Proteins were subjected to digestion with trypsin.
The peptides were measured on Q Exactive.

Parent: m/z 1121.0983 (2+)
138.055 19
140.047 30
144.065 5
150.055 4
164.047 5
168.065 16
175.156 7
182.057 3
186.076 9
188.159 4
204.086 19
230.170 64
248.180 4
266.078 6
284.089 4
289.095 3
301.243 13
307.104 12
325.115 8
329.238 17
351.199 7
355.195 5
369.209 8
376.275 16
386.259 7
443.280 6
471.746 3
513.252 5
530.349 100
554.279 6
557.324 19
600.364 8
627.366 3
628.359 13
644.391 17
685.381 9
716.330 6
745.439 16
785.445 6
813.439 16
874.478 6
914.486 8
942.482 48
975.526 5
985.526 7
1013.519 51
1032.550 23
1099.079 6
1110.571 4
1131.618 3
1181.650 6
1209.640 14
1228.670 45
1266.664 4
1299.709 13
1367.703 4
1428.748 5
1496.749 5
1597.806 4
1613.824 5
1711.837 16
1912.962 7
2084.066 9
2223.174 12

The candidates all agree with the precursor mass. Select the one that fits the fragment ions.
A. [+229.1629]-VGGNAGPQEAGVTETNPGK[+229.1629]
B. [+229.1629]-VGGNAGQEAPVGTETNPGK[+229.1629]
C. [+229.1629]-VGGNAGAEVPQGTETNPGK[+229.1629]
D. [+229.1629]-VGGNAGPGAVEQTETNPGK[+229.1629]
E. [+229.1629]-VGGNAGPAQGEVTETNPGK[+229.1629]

Option B. Count the b and y ions that match: 21 for A, 29 for B, 21 for C, 19 for D and 19 for E.

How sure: confident
Fragment ions:
530.349: y3
230.170: intact tag
1013.519: b9
942.482: b8
1228.670: y10
1032.550: y8
557.324: b4
329.238: b1
644.391: y4
745.439: y5
376.275: y1
813.439: b7
1711.837: b16
1209.640: b11
628.359: b5
1299.709: y11
301.243: a1
685.381: b6
914.486: a8
600.364: a5
985.526: a9
1912.962: y18
386.259: b2
785.445: a7
443.280: b3
1181.650: a11
874.478: y6
975.526: y7
1613.824: y14
1428.748: y12
1496.749: b14
355.195: internal PVGT
1367.703: b13
1266.664: b12
1597.806: b15
1110.571: b10
627.366: y4-NH3
1131.618: y9